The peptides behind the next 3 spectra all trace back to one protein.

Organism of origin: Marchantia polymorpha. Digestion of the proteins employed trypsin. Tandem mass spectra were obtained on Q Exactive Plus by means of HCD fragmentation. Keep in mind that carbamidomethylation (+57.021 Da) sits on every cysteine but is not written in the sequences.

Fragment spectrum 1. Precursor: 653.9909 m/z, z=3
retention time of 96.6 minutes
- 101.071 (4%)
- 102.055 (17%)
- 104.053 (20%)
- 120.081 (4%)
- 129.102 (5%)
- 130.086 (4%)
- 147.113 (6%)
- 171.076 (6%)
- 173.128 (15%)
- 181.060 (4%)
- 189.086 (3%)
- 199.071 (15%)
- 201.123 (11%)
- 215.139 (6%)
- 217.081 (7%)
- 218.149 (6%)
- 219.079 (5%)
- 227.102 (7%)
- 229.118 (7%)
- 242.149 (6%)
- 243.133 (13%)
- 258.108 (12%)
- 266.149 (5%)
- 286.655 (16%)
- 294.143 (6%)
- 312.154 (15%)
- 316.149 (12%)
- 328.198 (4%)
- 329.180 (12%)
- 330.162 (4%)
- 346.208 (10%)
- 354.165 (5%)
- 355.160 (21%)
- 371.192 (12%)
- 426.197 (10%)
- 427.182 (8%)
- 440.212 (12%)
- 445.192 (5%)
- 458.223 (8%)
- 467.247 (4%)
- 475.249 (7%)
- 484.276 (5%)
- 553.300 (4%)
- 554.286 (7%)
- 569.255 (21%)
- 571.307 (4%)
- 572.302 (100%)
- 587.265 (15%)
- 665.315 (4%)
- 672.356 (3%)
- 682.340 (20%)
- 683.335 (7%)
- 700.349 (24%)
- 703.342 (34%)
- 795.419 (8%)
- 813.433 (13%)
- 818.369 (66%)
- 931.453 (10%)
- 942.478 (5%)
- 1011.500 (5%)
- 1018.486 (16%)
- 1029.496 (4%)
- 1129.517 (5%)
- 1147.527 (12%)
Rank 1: ESLQELIESLDMPEQAK [99%]
Peaks accounted for:
- 101.071 (4%) <imm. Q>
- 102.055 (17%) <a1>
- 104.053 (20%) <imm. M>
- 120.081 (4%) <n/a>
- 129.102 (5%) <y1-H2O>
- 130.086 (4%) <y1-NH3>
- 147.113 (6%) <y1>
- 171.076 (6%) <n/a>
- 173.128 (15%) <n/a>
- 181.060 (4%) <n/a>
- 189.086 (3%) <a2>
- 199.071 (15%) <b2-H2O>
- 201.123 (11%) <y2-NH3>
- 215.139 (6%) <internal-EL-CO>
- 217.081 (7%) <b2>
- 218.149 (6%) <y2>
- 219.079 (5%) <n/a>
- 227.102 (7%) <internal-PE>
- 229.118 (7%) <internal-LD>
- 242.149 (6%) <internal-LQ>
- 243.133 (13%) <internal-EL>
- 258.108 (12%) <internal-QE>
- 266.149 (5%) <n/a>
- 286.655 (16%) <y5 2+>
- 294.143 (6%) <n/a>
- 312.154 (15%) <b3-H2O>
- 316.149 (12%) <internal-SLD>
- 328.198 (4%) <y3-H2O>
- 329.180 (12%) <y3-NH3>
- 330.162 (4%) <b3>
- 346.208 (10%) <y3>
- 354.165 (5%) <n/a>
- 355.160 (21%) <internal-PEQ>
- 371.192 (12%) <internal-LQE>
- 426.197 (10%) <internal-PEQA>
- 427.182 (8%) <n/a>
- 440.212 (12%) <b4-H2O>
- 445.192 (5%) <internal-ESLD>
- 458.223 (8%) <b4>
- 467.247 (4%) <n/a>
- 475.249 (7%) <y4>
- 484.276 (5%) <internal-LQEL>
- 553.300 (4%) <n/a>
- 554.286 (7%) <y5-H2O>
- 569.255 (21%) <b5-H2O>
- 571.307 (4%) <n/a>
- 572.302 (100%) <y5>
- 587.265 (15%) <b5>
- 665.315 (4%) <n/a>
- 672.356 (3%) <a6>
- 682.340 (20%) <b6-H2O>
- 683.335 (7%) <n/a>
- 700.349 (24%) <b6>
- 703.342 (34%) <y6>
- 795.419 (8%) <b7-H2O>
- 813.433 (13%) <b7>
- 818.369 (66%) <y7>
- 931.453 (10%) <y8>
- 942.478 (5%) <b8>
- 1011.500 (5%) <b9-H2O>
- 1018.486 (16%) <y9>
- 1029.496 (4%) <n/a>
- 1129.517 (5%) <y10-H2O>
- 1147.527 (12%) <y10>

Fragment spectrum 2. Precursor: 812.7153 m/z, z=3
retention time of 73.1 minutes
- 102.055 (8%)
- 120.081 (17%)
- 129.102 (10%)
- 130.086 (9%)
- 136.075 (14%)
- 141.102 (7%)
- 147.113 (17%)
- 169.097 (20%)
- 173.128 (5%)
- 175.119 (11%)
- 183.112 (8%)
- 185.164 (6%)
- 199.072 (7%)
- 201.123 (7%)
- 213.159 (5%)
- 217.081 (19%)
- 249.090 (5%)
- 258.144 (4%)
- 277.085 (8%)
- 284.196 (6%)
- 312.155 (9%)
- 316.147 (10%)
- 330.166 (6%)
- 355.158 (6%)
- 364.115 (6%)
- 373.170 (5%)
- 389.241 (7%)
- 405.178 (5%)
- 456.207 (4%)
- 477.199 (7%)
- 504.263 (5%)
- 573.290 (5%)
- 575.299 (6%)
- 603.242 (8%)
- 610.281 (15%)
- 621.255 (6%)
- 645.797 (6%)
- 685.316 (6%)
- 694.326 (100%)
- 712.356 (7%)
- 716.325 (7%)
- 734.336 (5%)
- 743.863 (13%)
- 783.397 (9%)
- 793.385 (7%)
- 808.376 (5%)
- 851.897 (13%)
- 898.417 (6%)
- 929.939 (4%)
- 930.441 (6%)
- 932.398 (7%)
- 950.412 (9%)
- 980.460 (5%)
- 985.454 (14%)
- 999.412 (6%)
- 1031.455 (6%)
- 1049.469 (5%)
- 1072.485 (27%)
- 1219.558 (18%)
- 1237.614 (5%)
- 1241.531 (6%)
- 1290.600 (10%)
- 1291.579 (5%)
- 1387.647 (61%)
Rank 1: LSEM(+15.99)TGVSEVPAFSSDAHADLEK [99%]
Peaks accounted for:
- 102.055 (8%) <imm. E>
- 120.081 (17%) <imm. F>
- 129.102 (10%) <y1-H2O>
- 130.086 (9%) <y1-NH3>
- 136.075 (14%) <n/a>
- 141.102 (7%) <internal-PA-CO>
- 147.113 (17%) <y1>
- 169.097 (20%) <internal-PA>
- 173.128 (5%) <a2>
- 175.119 (11%) <n/a>
- 183.112 (8%) <b2-H2O>
- 185.164 (6%) <n/a>
- 199.072 (7%) <internal-SE-H2O>
- 201.123 (7%) <b2>
- 213.159 (5%) <n/a>
- 217.081 (19%) <internal-SE>
- 249.090 (5%) <internal-M(+15.99)T>
- 258.144 (4%) <y2-H2O>
- 277.085 (8%) <internal-EM(+15.99)>
- 284.196 (6%) <n/a>
- 312.155 (9%) <b3-H2O>
- 316.147 (10%) <internal-VSE>
- 330.166 (6%) <b3>
- 355.158 (6%) <n/a>
- 364.115 (6%) <internal-SEM(+15.99)>
- 373.170 (5%) <internal-GVSE>
- 389.241 (7%) <y3>
- 405.178 (5%) <internal-M(+15.99)TGV>
- 456.207 (4%) <n/a>
- 477.199 (7%) <b4>
- 504.263 (5%) <y4>
- 573.290 (5%) <n/a>
- 575.299 (6%) <y5>
- 603.242 (8%) <n/a>
- 610.281 (15%) <y11 2+>
- 621.255 (6%) <n/a>
- 645.797 (6%) <y12 2+>
- 685.316 (6%) <y13-H2O 2+>
- 694.326 (100%) <y13 2+>
- 712.356 (7%) <y6>
- 716.325 (7%) <b7-H2O>
- 734.336 (5%) <b7>
- 743.863 (13%) <y14 2+>
- 783.397 (9%) <y7>
- 793.385 (7%) <n/a>
- 808.376 (5%) <y15 2+>
- 851.897 (13%) <y16 2+>
- 898.417 (6%) <y8>
- 929.939 (4%) <y18 2+>
- 930.441 (6%) <y18 2+ isotope>
- 932.398 (7%) <b9-H2O>
- 950.412 (9%) <b9>
- 980.460 (5%) <y19 2+>
- 985.454 (14%) <y9>
- 999.412 (6%) <n/a>
- 1031.455 (6%) <b10-H2O>
- 1049.469 (5%) <b10>
- 1072.485 (27%) <y10>
- 1219.558 (18%) <y11>
- 1237.614 (5%) <n/a>
- 1241.531 (6%) <n/a>
- 1290.600 (10%) <y12>
- 1291.579 (5%) <n/a>
- 1387.647 (61%) <y13>

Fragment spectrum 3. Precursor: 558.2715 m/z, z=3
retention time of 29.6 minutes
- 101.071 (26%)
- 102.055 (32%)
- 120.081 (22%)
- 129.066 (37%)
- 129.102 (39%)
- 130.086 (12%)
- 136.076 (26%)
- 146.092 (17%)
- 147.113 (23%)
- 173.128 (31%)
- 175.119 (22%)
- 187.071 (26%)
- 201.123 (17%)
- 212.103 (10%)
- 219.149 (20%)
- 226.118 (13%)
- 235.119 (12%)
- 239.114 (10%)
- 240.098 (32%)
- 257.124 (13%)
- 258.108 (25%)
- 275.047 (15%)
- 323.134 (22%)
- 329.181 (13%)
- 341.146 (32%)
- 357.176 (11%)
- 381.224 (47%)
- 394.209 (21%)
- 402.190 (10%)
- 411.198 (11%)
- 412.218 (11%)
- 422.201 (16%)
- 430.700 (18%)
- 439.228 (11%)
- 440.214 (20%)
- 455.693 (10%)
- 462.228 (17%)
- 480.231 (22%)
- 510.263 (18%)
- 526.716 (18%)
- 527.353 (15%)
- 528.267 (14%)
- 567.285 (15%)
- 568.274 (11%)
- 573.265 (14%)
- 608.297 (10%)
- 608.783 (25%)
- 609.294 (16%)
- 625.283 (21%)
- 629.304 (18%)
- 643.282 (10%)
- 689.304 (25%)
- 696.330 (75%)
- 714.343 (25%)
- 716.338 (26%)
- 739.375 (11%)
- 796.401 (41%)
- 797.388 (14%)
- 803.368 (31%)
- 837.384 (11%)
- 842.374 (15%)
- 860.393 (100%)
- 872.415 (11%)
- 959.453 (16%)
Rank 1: QQTVAGEVGSSTM(+15.99)PHK [99%]
Peaks accounted for:
- 101.071 (26%) <a1>
- 102.055 (32%) <imm. E>
- 120.081 (22%) <n/a>
- 129.066 (37%) <internal-AG>
- 129.102 (39%) <y1-H2O>
- 130.086 (12%) <y1-NH3>
- 136.076 (26%) <n/a>
- 146.092 (17%) <n/a>
- 147.113 (23%) <y1>
- 173.128 (31%) <internal-TV-CO>
- 175.119 (22%) <n/a>
- 187.071 (26%) <internal-GE>
- 201.123 (17%) <internal-TV>
- 212.103 (10%) <n/a>
- 219.149 (20%) <n/a>
- 226.118 (13%) <n/a>
- 235.119 (12%) <internal-PH>
- 239.114 (10%) <b2-H2O>
- 240.098 (32%) <b2-NH3>
- 257.124 (13%) <b2>
- 258.108 (25%) <internal-AGE>
- 275.047 (15%) <n/a>
- 323.134 (22%) <n/a>
- 329.181 (13%) <internal-QTV>
- 341.146 (32%) <b3-NH3>
- 357.176 (11%) <internal-VAGE>
- 381.224 (47%) <y3>
- 394.209 (21%) <n/a>
- 402.190 (10%) <y7 2+>
- 411.198 (11%) <n/a>
- 412.218 (11%) <n/a>
- 422.201 (16%) <n/a>
- 430.700 (18%) <y8 2+>
- 439.228 (11%) <b4-H2O>
- 440.214 (20%) <b4-NH3>
- 455.693 (10%) <n/a>
- 462.228 (17%) <n/a>
- 480.231 (22%) <y9 2+>
- 510.263 (18%) <b5-H2O>
- 526.716 (18%) <n/a>
- 527.353 (15%) <n/a>
- 528.267 (14%) <n/a>
- 567.285 (15%) <b6-H2O>
- 568.274 (11%) <b6-NH3>
- 573.265 (14%) <y11 2+>
- 608.297 (10%) <n/a>
- 608.783 (25%) <y12 2+>
- 609.294 (16%) <n/a>
- 625.283 (21%) <n/a>
- 629.304 (18%) <y5>
- 643.282 (10%) <n/a>
- 689.304 (25%) <n/a>
- 696.330 (75%) <b7-H2O>
- 714.343 (25%) <b7>
- 716.338 (26%) <y6>
- 739.375 (11%) <y7-CH4SO>
- 796.401 (41%) <n/a>
- 797.388 (14%) <n/a>
- 803.368 (31%) <y7>
- 837.384 (11%) <n/a>
- 842.374 (15%) <y8-H2O>
- 860.393 (100%) <y8>
- 872.415 (11%) <n/a>
- 959.453 (16%) <y9>

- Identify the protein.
  Adenylosuccinate lyase (AXG93_2752s1670, A0A176VV32).

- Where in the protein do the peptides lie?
  LSEMTGVSEVPAFSSDAHADLEK (142-164), QQTVAGEVGSSTMPHK (381-396), ESLQELIESLDMPEQAK (512-528).

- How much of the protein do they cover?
  The protein has 551 residues and they cover 56 of them (10%).